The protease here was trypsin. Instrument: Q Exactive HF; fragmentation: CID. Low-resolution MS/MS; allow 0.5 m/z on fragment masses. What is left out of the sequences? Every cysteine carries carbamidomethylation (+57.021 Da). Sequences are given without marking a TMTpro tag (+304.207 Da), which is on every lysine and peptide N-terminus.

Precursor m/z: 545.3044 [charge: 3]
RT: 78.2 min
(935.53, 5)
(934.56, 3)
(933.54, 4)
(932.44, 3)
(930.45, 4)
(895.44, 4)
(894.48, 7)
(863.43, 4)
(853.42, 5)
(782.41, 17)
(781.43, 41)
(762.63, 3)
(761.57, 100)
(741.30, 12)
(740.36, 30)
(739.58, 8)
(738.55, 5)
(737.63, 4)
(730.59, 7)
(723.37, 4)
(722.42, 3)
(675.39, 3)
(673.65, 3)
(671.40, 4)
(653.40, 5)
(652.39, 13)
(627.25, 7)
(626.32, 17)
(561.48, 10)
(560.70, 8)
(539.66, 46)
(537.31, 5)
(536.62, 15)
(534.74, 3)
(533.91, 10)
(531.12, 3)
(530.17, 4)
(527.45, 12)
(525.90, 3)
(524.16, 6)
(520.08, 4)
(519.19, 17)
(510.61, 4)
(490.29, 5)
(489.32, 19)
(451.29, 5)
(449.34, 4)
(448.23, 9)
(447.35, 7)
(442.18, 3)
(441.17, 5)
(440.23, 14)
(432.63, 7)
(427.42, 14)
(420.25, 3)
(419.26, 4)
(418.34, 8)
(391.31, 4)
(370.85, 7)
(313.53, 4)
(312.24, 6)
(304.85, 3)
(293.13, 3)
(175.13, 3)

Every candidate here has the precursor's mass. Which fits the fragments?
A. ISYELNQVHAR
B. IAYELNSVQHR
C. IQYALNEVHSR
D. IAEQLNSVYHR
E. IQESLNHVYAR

B = IAYELNSVQHR. Tally of matched b and y ions: 4 for A, 16 for B, 7 for C, 5 for D and 5 for E.

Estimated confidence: confident, 99%
Peak assignments:
mz,ion
781.43,b4
740.36,y6
489.32,b2
782.41,b4 isotope
626.32,y5
427.42,y7++
440.23,y3
652.39,b3
741.30,y6 isotope
448.23,b5++
730.59,b10++
894.48,b5
627.25,y5 isotope
370.85,y6++
312.24,y2
853.42,y7
653.40,b3 isotope
490.29,b2 isotope
441.17,y3 isotope
895.44,b5 isotope
175.13,y1